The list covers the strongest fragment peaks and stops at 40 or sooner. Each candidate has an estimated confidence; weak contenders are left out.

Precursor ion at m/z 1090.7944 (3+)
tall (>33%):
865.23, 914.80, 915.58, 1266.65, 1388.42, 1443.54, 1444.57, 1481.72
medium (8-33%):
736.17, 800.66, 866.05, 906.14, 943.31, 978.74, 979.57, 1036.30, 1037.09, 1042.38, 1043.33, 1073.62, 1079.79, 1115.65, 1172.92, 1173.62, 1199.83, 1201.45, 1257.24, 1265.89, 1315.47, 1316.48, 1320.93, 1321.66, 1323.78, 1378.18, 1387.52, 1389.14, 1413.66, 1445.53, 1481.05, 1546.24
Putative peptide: EDMAALEK[TMTpro]DYEEVGADSADGEDEGEEY
Posterior probability: 99%
Chemical formula: C129[13C]7H201N29[15N]2O60S
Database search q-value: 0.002
Species: Homo sapiens
Precursor neutral mass: 3269.361 Da
Order not fixed by the main ion series: E1-L6, E7-Y10, D22-E23, G24-E25, E26-Y27
Identified fragments: b10^2 at 736.17; b11^2 at 800.66; b12^2 at 865.23; b13^2 at 914.80; b14^2 at 943.31; b15^2 at 978.74; b16^2 at 1036.30; y9 at 1042.38; b17^2 at 1079.79; b19^2 at 1172.92; b20^2 at 1201.45; b21^2 at 1265.89; y12 at 1315.47; y21^2 at 1320.93; b23^2 at 1387.52; y14 at 1443.54; b25^2 at 1481.05

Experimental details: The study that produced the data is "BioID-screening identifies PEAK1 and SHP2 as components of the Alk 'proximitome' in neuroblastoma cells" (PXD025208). Organism: Homo sapiens. Sample details: strain: neuroblastoma cell line expressing inducible ALK-BirA*; material: cells; extract: streptavidin pull-down of biotinylated proteins. Proteolysis: trypsin. For these measurements the instrument was Orbitrap Fusion Lumos and fragmentation was done by CID. Fragments were measured at unit resolution, so match them within 0.5 m/z.